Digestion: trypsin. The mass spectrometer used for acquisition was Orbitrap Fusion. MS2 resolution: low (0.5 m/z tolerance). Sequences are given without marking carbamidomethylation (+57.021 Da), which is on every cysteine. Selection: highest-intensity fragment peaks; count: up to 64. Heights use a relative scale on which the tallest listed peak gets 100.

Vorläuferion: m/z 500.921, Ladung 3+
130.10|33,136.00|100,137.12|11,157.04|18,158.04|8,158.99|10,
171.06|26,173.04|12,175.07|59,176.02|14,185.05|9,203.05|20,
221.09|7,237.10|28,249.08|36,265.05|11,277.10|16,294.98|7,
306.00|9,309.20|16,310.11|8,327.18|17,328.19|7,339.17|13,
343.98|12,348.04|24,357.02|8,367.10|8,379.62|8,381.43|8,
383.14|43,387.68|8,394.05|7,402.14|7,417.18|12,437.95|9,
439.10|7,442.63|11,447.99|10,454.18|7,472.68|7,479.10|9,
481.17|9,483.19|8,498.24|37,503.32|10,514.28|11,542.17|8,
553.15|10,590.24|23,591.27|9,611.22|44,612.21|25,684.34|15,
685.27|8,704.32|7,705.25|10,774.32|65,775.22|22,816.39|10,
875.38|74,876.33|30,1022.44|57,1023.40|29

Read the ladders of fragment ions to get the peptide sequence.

The precursor has m/z 500.921 and charge 3+, which gives a neutral mass of 1499.741 Da.

y fragments, read from the C-terminus, starting with one water and one proton (19.018):
y1 175.07: +156.05 = R
y3 383.14: +208.07 = a gap (could be A + H, in either order)
y4 498.24: +115.10 = D
y5 611.22: +112.98 = L/I
y6 774.32: +163.10 = Y
y7 875.38: +101.06 = T
y8 1022.44: +147.06 = F
Last y ion to whole peptide (MH+): 478.31 = a stretch that the mass alone does not identify

The b ions, taken from the N-terminus, build up from a proton (1.007):
b2 203.05: +202.04 = a gap (could be A + M, or D + S, or T + T, in either order)
b4 479.10: +276.05 = a gap (could be E + F, or E + M(+15.99), or L/I + Y, in either order)

Putting the steps together: <gap 202.04><gap 276.05>FTYLD<gap 208.07>R. This is not a full sequence. Each L may be isoleucine.

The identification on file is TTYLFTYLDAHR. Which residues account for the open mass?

- TT: calculated 202.095, observed 202.04
- YL: calculated 276.147, observed 276.05
- AH: calculated 208.096, observed 208.07
Peptide mass: 1499.741 Da (calculated).

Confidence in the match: 0.99
Peak identities: {"136.00": "imm Y", "157.04": "y1-H2O+ or y2++", "175.07": "y1+", "185.05": "b2-H2O+", "203.05": "b2+", "348.04": "b3-H2O+", "383.14": "y3+", "387.68": "y6++", "479.10": "b4+", "481.17": "y4-NH3+", "498.24": "y4+", "611.22": "y5+", "774.32": "y6+", "775.22": "y6+ M+1", "875.38": "y7+", "876.33": "y7+ M+1", "1022.44": "y8+", "1023.40": "y8+ M+1"}